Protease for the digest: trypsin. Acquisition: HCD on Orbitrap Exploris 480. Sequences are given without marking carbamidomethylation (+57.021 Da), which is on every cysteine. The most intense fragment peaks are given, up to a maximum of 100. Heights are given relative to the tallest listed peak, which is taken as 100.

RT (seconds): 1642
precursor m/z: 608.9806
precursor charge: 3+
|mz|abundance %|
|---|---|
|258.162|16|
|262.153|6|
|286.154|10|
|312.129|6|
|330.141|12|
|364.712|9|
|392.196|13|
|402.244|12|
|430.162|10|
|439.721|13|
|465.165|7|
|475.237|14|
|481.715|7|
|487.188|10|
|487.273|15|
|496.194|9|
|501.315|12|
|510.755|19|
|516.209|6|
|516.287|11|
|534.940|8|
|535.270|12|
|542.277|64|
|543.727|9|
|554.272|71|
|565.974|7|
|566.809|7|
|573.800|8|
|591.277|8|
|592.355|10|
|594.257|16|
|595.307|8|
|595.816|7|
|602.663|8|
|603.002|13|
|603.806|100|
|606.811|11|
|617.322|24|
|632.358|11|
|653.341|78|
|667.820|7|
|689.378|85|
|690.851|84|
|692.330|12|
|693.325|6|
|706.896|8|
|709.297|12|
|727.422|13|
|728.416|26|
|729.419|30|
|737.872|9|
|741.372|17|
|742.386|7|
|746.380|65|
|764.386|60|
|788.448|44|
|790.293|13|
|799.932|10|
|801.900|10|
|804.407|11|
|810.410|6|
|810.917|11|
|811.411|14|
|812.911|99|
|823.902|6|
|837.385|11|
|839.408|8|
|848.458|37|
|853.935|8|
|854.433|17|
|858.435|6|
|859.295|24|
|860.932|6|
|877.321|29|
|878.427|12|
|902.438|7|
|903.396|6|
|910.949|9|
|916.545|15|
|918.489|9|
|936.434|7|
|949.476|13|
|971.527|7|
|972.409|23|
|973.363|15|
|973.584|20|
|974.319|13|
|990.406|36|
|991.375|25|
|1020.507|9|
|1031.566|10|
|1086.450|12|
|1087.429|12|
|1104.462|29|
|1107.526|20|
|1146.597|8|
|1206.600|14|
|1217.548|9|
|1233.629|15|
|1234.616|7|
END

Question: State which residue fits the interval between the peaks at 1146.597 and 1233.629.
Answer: A residue mass of 87.032, that of serine (S), matches the observed gap of 87.032.

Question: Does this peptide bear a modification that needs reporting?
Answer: Negative.

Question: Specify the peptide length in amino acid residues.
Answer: Residue count: 16.

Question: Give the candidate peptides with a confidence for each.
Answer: TVPFFSDDKVGMVQVR
Conf.: 0.99

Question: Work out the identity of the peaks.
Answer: {"int(PFF)": 392.196, "y3": 402.244, "int(FSDD)": 465.165, "y4": 501.315, "y9^2": 516.287, "y14^3": 542.277, "y10^2": 573.800, "int(PFFSD)": 594.257, "y11^2": 617.322, "y5": 632.358, "y6": 689.378, "y12^2": 690.851, "y13^2": 764.386, "y7": 788.448, "y14-NH3^2": 804.407, "y14^2": 812.911, "y15-NH3^2": 853.935, "y8": 916.545, "y9": 1031.566, "y10": 1146.597, "y11": 1233.629}